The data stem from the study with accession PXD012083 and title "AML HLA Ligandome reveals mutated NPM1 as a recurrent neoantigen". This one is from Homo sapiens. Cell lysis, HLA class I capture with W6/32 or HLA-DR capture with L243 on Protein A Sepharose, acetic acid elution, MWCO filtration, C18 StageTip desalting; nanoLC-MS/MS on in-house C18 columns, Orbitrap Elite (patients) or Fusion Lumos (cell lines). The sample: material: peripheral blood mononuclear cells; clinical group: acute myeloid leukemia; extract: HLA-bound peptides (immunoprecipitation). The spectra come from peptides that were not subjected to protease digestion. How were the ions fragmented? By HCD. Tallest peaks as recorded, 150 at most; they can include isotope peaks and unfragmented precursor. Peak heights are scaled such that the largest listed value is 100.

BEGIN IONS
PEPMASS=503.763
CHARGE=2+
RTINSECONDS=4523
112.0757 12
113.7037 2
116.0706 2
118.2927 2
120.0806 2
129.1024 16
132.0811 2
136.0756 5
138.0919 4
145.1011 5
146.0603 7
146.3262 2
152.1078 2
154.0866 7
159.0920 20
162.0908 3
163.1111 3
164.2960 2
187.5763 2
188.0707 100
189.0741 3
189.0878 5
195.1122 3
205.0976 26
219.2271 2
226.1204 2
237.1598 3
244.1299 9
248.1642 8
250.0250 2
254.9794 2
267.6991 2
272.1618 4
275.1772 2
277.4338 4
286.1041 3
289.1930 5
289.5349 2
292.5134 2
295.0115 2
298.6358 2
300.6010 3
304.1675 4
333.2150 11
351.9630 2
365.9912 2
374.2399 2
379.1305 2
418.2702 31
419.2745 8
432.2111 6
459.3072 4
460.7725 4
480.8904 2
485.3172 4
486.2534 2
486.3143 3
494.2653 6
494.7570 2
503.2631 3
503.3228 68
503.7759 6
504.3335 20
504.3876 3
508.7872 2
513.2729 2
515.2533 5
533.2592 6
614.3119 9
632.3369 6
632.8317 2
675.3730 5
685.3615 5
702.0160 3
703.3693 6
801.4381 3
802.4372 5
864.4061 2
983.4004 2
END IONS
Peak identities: y(1) at 205.10 | y(2) at 304.17 | b(2) at 189.09 | b(4) at 432.21 | b(5) at 533.26 | b(6) at 632.34 | b(7) at 703.37 | b(8) at 802.44 | b(3)-18 at 286.10 | b(5)-18 at 515.25 | b(6)-18 at 614.31 | b(7)-18 at 685.36 | a(7) at 675.37 | parent-18(2+) at 494.76 | TVA internal at 272.16 | Imm-W at 159.09
Peptide call: STDKTVAVW
Confidence: 0.99
Mods: none
Chemical formula: C45H71N11O15
Calculated mass: 1005.5131 Da
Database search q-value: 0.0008
Precursor neutral mass: 1005.511 Da
Order taken from the database: S1-T2, D3-K4